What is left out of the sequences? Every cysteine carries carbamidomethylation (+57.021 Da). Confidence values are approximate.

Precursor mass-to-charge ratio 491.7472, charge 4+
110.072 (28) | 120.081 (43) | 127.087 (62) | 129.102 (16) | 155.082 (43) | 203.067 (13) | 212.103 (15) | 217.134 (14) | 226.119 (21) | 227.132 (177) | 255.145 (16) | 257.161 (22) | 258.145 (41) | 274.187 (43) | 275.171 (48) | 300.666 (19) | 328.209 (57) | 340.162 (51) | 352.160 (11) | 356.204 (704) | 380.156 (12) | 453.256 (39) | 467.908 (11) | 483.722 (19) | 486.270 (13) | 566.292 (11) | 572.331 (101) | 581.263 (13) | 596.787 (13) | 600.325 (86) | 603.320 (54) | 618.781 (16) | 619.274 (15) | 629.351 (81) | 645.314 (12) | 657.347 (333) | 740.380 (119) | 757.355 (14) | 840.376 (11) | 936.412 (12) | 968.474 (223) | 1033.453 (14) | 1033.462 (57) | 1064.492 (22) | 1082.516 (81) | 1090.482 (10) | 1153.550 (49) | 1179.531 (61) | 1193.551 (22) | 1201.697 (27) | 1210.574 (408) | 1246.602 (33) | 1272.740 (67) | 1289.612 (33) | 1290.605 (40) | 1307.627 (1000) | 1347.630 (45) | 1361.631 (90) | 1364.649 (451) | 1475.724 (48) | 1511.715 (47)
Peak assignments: y2 at 275.171 | y5 at 603.320 | y6 at 740.380 | y8 at 968.474 | y9 at 1082.516 | y10 at 1153.550 | y11 at 1210.574 | y12 at 1307.627 | y13 at 1364.649 | y14 at 1511.715 | b4 at 356.204 | b5 at 453.256 | b5++ at 227.132 | b6 at 600.325 | b6++ at 300.666 | b7 at 657.347 | y1-H2O at 129.102 | y2-H2O at 257.161 | y2-NH3 at 258.145 | y11-NH3 at 1193.551 | y11-H2O++ at 596.787 | y12-H2O at 1289.612 | y12-NH3 at 1290.605 | y12-H2O++ at 645.314 | y13-NH3 at 1347.630 | a4 at 328.209 | a6 at 572.331 | a7 at 629.351 | internal GP-CO at 127.087 | internal GP at 155.082 | internal NP at 212.103 | internal GAP at 226.119 | internal PGAN at 340.162 | imm(H) at 110.072 | imm(F) at 120.081
Putative peptide: RAGAPFGPGANPMHGRDQK (99%)
Modified residues: none
Formula: C83H130N30O24S
Theoretical neutral mass: 1962.9595 Da
Precursor mass error: +0.1 ppm
Backbone bonds with an ion: 11 of 18
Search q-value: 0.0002
Protein match: Formate acetyltransferase 1 (pflB, P09373)
Location: 625-643
Order not shown by the fragments: R1-A4, P12-M13, G15-D17, Q18-K19

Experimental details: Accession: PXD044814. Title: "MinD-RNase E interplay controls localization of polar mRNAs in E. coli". This one is from Escherichia coli. Sample conditions: strain: chi1488 (minicell-producing); material: minicells (cell poles); extract: anti-GFP pull-down of MS2-GFP-bound RNA, on-bead tryptic digest. Proteins were cut into peptides with trypsin. Data acquired on Q Exactive Plus. Note that fragments of known charge are reported as if singly charged.